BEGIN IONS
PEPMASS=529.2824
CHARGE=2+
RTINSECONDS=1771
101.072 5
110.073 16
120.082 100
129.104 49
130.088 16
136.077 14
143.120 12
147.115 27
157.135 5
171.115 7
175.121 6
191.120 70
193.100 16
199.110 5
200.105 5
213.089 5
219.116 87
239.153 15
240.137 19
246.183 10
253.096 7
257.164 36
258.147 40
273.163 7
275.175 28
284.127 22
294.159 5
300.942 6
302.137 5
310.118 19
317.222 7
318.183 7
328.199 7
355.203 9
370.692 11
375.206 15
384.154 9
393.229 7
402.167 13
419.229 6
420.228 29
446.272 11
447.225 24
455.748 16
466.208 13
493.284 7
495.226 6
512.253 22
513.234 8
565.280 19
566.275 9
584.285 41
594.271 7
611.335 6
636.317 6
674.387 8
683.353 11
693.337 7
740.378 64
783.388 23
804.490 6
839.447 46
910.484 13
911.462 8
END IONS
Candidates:
1. FAVGVHGDQK (confidence 0.99)
Elemental formula: C47H72N14O14 | Theoretical neutral mass: 1056.5352 Da | Matched intensity: 72% | Bonds covered: 8 of 9 | Source protein: Probable nicotinate-nucleotide adenylyltransferase (nadD, A0A9Q3XUG8) | Measured neutral mass: 1056.550 Da | Residues the ladder does not order: G7-D8
Labelled peaks: 147.115: y(1) +K | 275.175: y(2) +Q | 447.225: y(4) +GD | 584.285: y(5) +H | 683.353: y(6) +V | 740.378: y(7) +G | 370.692: y(7) 2+ | 839.447: y(8) +V | 420.228: y(8) 2+ | 910.484: y(9) +A | 455.748: y(9) 2+ | 219.116: b(2) +FA | 318.183: b(3) +V | 375.206: b(4) +G | 611.335: b(6) +VH | 783.388: b(8) +GD | 129.104: y(1)-H2O | 130.088: y(1)-NH3 | 257.164: y(2)-H2O | 258.147: y(2)-NH3 | 566.275: y(5)-H2O | 191.120: a(2) | 143.120: internal AV-CO | 171.115: internal AV | 294.159: internal GVH | 310.118: internal HGD | 393.229: internal VGVH | 101.072: immonium Q | 110.073: immonium H | 120.082: immonium F

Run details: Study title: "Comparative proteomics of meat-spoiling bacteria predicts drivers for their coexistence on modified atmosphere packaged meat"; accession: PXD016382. Conditions of this sample: material: bacterial cells; medium: meat simulation medium; time: exponential growth phase. Cleaved with trypsin. Note that the data were acquired on Q Exactive HF-X with HCD fragmentation.